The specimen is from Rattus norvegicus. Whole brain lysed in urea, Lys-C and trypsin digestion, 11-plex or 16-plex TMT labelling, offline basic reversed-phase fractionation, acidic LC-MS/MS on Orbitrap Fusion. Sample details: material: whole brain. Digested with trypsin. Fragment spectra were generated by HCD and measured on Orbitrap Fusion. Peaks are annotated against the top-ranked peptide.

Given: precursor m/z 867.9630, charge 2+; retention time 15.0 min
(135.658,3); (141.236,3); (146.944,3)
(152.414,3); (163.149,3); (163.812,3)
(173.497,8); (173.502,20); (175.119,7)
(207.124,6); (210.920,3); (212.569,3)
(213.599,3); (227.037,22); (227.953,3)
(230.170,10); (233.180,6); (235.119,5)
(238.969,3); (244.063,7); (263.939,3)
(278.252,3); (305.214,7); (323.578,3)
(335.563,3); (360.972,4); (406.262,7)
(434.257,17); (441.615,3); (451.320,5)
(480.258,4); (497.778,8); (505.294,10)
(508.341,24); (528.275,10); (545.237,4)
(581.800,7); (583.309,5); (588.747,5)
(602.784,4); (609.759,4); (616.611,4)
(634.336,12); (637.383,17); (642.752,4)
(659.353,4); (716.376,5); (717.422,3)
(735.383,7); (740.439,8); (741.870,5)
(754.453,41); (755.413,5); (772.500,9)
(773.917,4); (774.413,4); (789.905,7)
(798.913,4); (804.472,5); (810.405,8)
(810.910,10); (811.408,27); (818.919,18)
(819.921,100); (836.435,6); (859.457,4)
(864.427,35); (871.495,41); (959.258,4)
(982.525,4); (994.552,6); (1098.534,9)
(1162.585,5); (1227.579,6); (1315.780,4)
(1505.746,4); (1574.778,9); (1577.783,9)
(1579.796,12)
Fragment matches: y1 at 451.320 | y2 at 508.341 | y3 at 637.383 | y5 at 871.495 | b1 at 434.257 | b2 at 505.294 | b3 at 634.336 | b4 at 735.383 | b5 at 864.427 | b7 at 1098.534 | b8 at 1227.579 | y6-H2O at 982.525 | a1 at 406.262 | a5 at 836.435 | cleaved tag at 305.214
Proposed peptide: [+304.2071]-EAETEPHEGK[+304.2071]
Estimated confidence: near certain, 99%
Calculated monoisotopic mass: 1733.9081 Da
Mass error: +1.9 ppm
Species: Rattus norvegicus
Order taken from the database: P6-H7